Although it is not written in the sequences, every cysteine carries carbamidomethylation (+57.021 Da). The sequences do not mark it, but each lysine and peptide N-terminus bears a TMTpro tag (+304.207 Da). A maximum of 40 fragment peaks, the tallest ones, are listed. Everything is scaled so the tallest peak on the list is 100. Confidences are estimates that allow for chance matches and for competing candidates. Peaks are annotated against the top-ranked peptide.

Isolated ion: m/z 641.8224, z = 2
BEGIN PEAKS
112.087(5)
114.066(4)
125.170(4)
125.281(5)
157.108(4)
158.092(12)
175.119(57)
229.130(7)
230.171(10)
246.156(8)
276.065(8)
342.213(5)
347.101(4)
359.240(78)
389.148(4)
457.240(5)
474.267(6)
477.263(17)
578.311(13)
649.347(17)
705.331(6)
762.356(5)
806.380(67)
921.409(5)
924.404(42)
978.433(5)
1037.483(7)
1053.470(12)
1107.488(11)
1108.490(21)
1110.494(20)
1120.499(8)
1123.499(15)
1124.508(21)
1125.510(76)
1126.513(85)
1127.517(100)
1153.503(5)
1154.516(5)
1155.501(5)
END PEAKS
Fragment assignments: 175.119 y1 | 246.156 y2 | 359.240 y3 | 474.267 y4 | 705.331 y6 | 806.380 y7 | 921.409 y8 | 477.263 b2 | 578.311 b3 | 649.347 b4 | 924.404 b6 | 1037.483 b7 | 157.108 y1-H2O | 158.092 y1-NH3 | 229.130 y2-NH3 | 342.213 y3-NH3 | 457.240 y4-NH3 | 276.065 int. CD | 347.101 int. ACD | 389.148 int. CDL | 112.087 Imm-R-NH3
Best candidate: GDTACDLAR
Est. probability: 99%
Modified residues: only the fixed ones
Theoretical neutral mass: 1281.6308 Da
Error: -0.4 ppm
Explained intensity: 47%
Bond coverage: 8 of 8
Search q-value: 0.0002
From protein: Cyclin-dependent kinase 4 inhibitor C (CDKN2C, P42773)
Protein positions: 137-145
Residues the ladder does not order: none

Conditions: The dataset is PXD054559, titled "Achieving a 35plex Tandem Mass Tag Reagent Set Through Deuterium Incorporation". The origin of the sample is Homo sapiens. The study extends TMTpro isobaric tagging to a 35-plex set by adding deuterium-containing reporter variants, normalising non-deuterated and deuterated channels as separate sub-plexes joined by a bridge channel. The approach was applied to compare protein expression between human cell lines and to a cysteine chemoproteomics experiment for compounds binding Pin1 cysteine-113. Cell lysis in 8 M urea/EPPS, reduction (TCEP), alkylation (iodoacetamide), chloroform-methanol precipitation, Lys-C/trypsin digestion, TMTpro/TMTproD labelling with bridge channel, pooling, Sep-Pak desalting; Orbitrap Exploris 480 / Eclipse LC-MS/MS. Conditions of this sample: material: cells. enzyme=trypsin. Which fragmentation method? HCD.